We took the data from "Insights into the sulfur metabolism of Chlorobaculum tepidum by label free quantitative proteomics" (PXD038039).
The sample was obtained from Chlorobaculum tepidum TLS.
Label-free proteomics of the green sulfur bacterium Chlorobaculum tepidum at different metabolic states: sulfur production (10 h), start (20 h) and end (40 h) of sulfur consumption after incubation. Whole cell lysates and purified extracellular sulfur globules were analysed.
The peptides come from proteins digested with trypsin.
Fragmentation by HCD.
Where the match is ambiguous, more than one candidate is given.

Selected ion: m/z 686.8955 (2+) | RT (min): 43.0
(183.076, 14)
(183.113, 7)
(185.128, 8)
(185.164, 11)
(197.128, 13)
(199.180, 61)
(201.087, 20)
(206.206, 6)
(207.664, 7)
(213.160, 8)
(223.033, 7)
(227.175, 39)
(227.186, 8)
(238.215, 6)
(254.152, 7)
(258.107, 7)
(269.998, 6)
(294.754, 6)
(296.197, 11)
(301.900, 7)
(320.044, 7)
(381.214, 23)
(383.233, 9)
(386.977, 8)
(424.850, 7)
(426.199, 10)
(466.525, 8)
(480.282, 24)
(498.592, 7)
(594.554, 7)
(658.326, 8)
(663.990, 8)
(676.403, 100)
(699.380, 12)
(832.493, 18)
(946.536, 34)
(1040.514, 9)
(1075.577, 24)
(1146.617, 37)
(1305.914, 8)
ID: LLAENGVPVVSFK
Match confidence: high
Alternative assignments: n/a
Mods: none | Explained intensity: 69% | Backbone bonds with an ion: 7 of 12 | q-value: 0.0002 | Source protein: DsrN protein (dsrN, Q8KAB5) | Protein positions: 21-33 | Taxon: Chlorobaculum tepidum | Precursor neutral mass: 1371.776 Da
Identified fragments: 676.403 = y6 | 199.180 = a2 | 227.175 = b2 | 1146.617 = y11 | 946.536 = y9 | 480.282 = y4 | 1075.577 = y10 | 381.214 = y3 | 201.087 = internal AE | 832.493 = y8 | 183.076 = internal AE-18 | 197.128 = internal VP | 296.197 = internal VPV | 185.128 = internal LA | 254.152 = internal GVP